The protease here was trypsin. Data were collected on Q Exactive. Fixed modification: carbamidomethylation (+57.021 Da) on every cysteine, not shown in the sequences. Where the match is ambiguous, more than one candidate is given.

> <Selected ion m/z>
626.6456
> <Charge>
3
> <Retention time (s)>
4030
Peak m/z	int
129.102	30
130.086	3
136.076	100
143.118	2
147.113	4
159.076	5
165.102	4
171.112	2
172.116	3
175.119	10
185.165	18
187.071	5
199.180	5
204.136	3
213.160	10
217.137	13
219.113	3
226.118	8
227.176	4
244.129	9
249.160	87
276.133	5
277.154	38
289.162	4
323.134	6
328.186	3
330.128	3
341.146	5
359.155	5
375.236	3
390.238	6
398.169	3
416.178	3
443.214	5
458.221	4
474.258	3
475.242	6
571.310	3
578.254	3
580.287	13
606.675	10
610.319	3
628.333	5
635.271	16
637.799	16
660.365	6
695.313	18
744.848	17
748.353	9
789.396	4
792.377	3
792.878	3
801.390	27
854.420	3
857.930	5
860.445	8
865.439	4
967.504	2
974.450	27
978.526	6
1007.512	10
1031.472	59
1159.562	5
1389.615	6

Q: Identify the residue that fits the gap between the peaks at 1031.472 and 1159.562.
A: The gap equals 128.090 and corresponds to lysine (K), which has a residue mass of 128.095.

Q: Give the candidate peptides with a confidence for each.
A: YLLVDDKGPEICWNR
Confidence in the match: 99%

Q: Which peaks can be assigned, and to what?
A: 136.076 Y immonium; 175.119 y1; 185.165 internal-LV-CO; 199.180 internal-LL-CO; 213.160 internal-LV; 227.176 internal-LL; 244.129 internal-DK; 249.160 a2; 277.154 b2; 289.162 y2; 328.186 internal-LVD; 330.128 internal-VDD; 359.155 internal-DDK; 390.238 b3; 416.178 internal-DDKG; 443.214 internal-LVDD; 458.221 internal-VDDK; 475.242 y3; 580.287 y9^2; 635.271 y4; 637.799 y10^2; 695.313 y11^2; 744.848 y12^2; 748.353 y5; 792.377 y13-H2O^2; 792.878 y13-NH3^2; 801.390 y13^2; 857.930 y14^2; 974.450 y7; 1031.472 y8; 1159.562 y9; 1389.615 y11
Another precursor seems to contribute: MLFAEAVDTVR/2 at m/z 626.32, with 375.236 y3; 660.365 y6; 860.445 y8; 1007.512 y9